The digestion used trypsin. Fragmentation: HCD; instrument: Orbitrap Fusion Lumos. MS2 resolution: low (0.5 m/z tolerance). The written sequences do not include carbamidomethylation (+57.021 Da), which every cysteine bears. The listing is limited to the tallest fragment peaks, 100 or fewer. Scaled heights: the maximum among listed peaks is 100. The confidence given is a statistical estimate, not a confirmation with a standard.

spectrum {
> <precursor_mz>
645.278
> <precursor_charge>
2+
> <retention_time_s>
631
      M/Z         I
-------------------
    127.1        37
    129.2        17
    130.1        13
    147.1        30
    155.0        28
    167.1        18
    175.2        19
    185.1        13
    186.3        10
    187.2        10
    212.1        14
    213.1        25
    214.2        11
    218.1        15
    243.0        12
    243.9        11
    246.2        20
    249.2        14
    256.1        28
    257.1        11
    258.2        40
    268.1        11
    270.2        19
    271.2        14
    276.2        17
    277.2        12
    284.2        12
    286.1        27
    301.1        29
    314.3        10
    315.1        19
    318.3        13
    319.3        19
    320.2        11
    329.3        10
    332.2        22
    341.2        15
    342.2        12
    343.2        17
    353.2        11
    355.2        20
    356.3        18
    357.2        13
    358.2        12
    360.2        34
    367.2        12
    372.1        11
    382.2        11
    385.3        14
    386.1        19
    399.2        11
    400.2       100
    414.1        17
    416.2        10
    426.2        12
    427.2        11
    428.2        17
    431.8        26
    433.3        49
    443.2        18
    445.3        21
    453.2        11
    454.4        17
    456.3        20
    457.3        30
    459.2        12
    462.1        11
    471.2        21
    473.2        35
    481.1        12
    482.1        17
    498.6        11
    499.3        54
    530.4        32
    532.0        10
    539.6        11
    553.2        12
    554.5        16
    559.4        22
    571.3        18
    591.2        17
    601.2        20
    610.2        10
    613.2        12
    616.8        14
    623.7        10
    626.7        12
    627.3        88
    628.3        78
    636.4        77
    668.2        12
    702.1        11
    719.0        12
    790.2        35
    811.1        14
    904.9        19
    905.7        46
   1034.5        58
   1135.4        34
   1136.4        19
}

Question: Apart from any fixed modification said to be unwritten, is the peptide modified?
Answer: The answer is no.

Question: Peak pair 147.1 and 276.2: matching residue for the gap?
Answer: Subtraction gives 129.1, which matches the residue mass of glutamate (E) (129.0).

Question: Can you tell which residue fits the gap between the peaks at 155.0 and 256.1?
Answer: Gap 101.1: threonine (T), residue mass 101.0.

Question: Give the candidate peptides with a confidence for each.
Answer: GPTEDAQEDAEK
Assignment confidence: 0.99
Close rivals: none

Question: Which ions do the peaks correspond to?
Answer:
147.1 → y(1)
276.2 → y(2)
462.1 → y(4)
591.2 → y(5)
360.2 → y(6)(2+)
790.2 → y(7)
453.2 → y(8)(2+)
1034.5 → y(9)
1135.4 → y(10)
616.8 → y(11)(2+)
155.0 → b(2)
256.1 → b(3)
571.3 → b(6)
367.2 → b(4)-H2O
482.1 → b(5)-H2O
127.1 → a(2)
636.4 → parent-H2O(2+)
1136.4 → y(10) 13C

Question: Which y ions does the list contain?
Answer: y1, y2, y4, y5, y6, y7, y8, y9, y10 and y11.

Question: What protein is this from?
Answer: Protein CLEC16A (CLEC16A, Q2KHT3, Homo sapiens), residues 405 to 416.